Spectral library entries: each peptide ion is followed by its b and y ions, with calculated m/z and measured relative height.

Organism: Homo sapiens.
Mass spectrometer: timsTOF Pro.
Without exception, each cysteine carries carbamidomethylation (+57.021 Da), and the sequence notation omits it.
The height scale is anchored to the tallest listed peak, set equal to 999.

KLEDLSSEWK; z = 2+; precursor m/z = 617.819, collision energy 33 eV
333.192 : 734 y2
462.235 : 879 y3
549.267 : 982 y4
636.299 : 999 y5
686.372 : 85 b6
749.383 : 871 y6
773.404 : 854 b7
864.410 : 760 y7
902.447 : 572 b8
993.452 : 580 y8
1088.526 : 196 b9
1106.536 : 461 y9

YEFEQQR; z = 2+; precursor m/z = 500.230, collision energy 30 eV
293.113 : 391 b2
431.236 : 211 y3
560.279 : 399 y4
707.347 : 999 y5
836.390 : 494 y6

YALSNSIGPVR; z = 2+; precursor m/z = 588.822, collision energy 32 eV
235.108 : 265 b2
348.192 : 236 b3
371.240 : 433 y3
428.262 : 504 y4
435.224 : 329 b4
541.346 : 464 y5
549.267 : 355 b5
628.378 : 622 y6
636.299 : 228 b6
742.421 : 670 y7
806.404 : 200 b8
829.453 : 999 y8
942.537 : 506 y9
1013.574 : 408 y10

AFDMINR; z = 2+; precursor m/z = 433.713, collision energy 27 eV
219.113 : 186 b2
402.246 : 257 y3
533.286 : 415 y4
578.264 : 307 b5
648.313 : 999 y5
795.382 : 368 y6

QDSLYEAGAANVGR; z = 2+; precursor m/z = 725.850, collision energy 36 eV
244.093 : 424 b2
331.125 : 481 b3
444.209 : 342 b4
445.252 : 57 y4
516.289 : 274 y5
587.326 : 404 y6
607.272 : 274 b5
644.347 : 554 y7
715.385 : 999 y8
736.315 : 445 b6
844.427 : 761 y9
935.411 : 109 b9
1007.490 : 590 y10
1120.491 : 254 b11
1120.575 : 497 y11
1207.607 : 243 y12
1322.634 : 352 y13

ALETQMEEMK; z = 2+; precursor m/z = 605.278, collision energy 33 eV
278.153 : 69 y2
314.171 : 66 b3
407.196 : 88 y3
415.219 : 42 b4
536.238 : 257 y4
543.277 : 58 b5
667.279 : 709 y5
674.318 : 59 b6
795.338 : 481 y6
803.360 : 41 b7
896.385 : 999 y7
932.403 : 47 b8
1025.428 : 934 y8
1063.443 : 18 b9
1138.512 : 7 y9

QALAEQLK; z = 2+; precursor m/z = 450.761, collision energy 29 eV
260.197 : 398 y2
388.255 : 607 y3
513.267 : 472 b5
517.298 : 600 y4
588.335 : 999 y5
701.419 : 717 y6
772.456 : 405 y7

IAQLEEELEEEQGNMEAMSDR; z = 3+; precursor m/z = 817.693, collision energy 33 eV
290.146 : 528 y2
377.178 : 536 y3
426.271 : 565 b4
508.218 : 572 y4
555.314 : 536 b5
569.734 : 999 y10++
579.255 : 492 y5
684.356 : 398 b6
708.298 : 739 y6
813.399 : 369 b7
839.339 : 579 y7
926.483 : 586 b8
948.883 : 507 y16++
953.382 : 449 y8
1010.403 : 775 y9
1013.404 : 941 y17++
1055.526 : 775 b9
1138.462 : 833 y10
1184.568 : 391 b10
1267.504 : 456 y11